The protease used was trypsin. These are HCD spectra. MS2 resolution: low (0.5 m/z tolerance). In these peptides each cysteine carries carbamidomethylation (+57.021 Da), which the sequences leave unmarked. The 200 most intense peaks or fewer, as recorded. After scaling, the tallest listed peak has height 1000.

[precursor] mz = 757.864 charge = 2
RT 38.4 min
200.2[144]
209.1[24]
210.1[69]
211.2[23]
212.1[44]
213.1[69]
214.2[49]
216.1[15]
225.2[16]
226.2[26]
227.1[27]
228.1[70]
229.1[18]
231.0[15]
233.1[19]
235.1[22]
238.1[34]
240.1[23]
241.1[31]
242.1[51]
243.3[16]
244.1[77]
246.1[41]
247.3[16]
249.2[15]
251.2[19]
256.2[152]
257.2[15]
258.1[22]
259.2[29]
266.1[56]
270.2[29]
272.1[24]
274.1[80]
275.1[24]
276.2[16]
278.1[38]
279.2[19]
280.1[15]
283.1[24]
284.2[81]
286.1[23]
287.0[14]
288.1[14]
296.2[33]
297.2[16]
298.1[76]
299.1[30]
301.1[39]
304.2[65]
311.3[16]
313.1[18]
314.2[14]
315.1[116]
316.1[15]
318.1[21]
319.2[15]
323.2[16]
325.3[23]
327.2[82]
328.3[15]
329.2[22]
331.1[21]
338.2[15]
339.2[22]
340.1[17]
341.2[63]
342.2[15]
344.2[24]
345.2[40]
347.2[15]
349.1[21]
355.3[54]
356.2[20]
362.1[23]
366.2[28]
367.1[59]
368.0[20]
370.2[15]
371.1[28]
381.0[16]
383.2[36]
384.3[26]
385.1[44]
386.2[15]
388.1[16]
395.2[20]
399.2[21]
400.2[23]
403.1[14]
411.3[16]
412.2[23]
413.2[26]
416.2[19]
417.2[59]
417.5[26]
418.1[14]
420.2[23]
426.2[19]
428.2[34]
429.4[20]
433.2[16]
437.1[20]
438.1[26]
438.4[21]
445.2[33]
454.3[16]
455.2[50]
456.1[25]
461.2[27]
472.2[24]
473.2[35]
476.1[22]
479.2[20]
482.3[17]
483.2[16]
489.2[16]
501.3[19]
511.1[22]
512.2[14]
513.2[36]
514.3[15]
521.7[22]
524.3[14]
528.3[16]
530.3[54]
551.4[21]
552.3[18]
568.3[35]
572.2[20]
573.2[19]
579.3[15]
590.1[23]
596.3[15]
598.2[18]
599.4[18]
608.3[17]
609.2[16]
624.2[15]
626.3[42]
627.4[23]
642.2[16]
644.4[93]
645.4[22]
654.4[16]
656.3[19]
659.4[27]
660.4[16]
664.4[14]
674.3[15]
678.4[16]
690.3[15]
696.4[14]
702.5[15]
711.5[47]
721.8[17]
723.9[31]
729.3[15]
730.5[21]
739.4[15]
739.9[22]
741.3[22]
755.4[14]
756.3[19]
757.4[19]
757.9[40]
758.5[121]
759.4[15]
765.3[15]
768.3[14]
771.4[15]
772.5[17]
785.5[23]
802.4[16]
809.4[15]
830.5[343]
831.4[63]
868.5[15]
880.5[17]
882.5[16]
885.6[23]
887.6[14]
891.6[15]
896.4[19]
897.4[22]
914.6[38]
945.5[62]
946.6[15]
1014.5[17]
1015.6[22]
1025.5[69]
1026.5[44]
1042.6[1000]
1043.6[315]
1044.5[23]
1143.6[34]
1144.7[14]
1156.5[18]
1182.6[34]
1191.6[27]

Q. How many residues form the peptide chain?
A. 13 residues.

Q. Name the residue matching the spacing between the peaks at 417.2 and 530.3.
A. The gap equals 113.1 and corresponds to leucine or isoleucine (L/I), which has a residue mass of 113.1.

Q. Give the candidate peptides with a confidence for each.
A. AQDGTPDWNIIER [0.99]

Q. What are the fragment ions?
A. 304.2 [y_2 +ER], 417.2 [y_3 +I], 530.3 [y_4 +I], 644.4 [y_5 +N], 830.5 [y_6 +W], 945.5 [y_7 +D], 1042.6 [y_8 +P], 1143.6 [y_9 +T], 200.2 [b_2 +AQ], 315.1 [b_3 +D], 473.2 [b_5 +GT], 286.1 [y_2-H2O], 1025.5 [y_8-NH3], 1182.6 [y_10-H2O], 298.1 [b_3-NH3], 355.3 [b_4-NH3], 455.2 [b_5-H2O], 344.2 [a_4], 445.2 [a_5], 645.4 [y_5 iso1], 831.4 [y_6 iso1], 946.6 [y_7 iso1], 1026.5 [y_8-NH3 iso1], 1043.6 [y_8 iso1], 1144.7 [y_9 iso1]